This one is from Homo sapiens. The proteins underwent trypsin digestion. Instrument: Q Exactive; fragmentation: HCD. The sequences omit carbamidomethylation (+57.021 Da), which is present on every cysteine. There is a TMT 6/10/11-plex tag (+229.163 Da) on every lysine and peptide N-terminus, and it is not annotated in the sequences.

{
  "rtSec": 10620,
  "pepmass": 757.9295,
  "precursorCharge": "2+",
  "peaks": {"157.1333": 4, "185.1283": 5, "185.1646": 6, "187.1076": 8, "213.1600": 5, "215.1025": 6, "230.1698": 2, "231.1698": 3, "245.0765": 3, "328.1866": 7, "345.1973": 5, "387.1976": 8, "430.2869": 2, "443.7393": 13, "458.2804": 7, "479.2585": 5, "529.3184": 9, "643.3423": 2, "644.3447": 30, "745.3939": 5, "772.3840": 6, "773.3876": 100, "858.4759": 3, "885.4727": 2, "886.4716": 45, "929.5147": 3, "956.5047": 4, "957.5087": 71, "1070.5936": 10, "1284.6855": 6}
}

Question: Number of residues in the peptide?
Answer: Its length is 12 residues.

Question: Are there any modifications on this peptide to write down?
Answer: No modifications to list.

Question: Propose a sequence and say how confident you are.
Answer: DLADELALVDVI (prob. 99%)

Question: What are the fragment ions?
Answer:
internal-LA-CO 157.1333
internal-LA 185.1283
internal-VD-CO 187.1076
y2-H2O 213.1600
internal-VD 215.1025
intact tag 230.1698
y2 231.1698
internal-DE 245.0765
y3-H2O 328.1866
b1 345.1973
a2 430.2869
b2 458.2804
b3 529.3184
b4 644.3447
a5 745.3939
b5 773.3876
a6 858.4759
b6 886.4716
a7 929.5147
b7 957.5087
b8 1070.5936
b10 1284.6855

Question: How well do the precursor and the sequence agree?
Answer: That is an error of +0.1 ppm, since the calculated m/z is 757.9294.

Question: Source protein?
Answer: L-lactate dehydrogenase A chain (LDHA, P00338), residues 43 to 54.

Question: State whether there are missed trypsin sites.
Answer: No missed sites.

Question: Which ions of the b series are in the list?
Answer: b1, b2, b3, b4, b5, b6, b7, b8 and b10.